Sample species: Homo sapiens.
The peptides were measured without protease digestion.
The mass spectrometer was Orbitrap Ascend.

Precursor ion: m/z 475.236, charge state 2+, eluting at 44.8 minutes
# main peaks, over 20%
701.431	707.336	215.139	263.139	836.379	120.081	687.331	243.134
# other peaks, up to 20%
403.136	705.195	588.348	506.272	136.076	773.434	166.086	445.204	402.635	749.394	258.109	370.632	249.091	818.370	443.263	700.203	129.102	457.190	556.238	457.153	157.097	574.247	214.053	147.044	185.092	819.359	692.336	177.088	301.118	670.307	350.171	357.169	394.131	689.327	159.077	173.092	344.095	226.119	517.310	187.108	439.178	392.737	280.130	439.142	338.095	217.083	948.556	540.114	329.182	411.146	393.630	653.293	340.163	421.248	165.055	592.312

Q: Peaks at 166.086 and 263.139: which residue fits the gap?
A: gap=97.053; residue=proline (P); residue mass=97.053

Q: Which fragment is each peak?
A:
* 166.086 = y1 +F
* 263.139 = y2 +P
* 350.171 = y3 +S
* 592.312 = y5 +KN
* 707.336 = y6 +D
* 836.379 = y7 +E
* 243.134 = b2 +LE
* 687.331 = b6
* 689.327 = y6-H2O
* 818.370 = y7-H2O
* 819.359 = y7-NH3
* 670.307 = b6-NH3
* 215.139 = a2
* 157.097 = int. SP-CO
* 185.092 = int. SP
* 445.204 = int. DKNS
* 120.081 = imm. F

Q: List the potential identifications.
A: LEDKNSPF 99%

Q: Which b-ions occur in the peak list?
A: b2 and b6.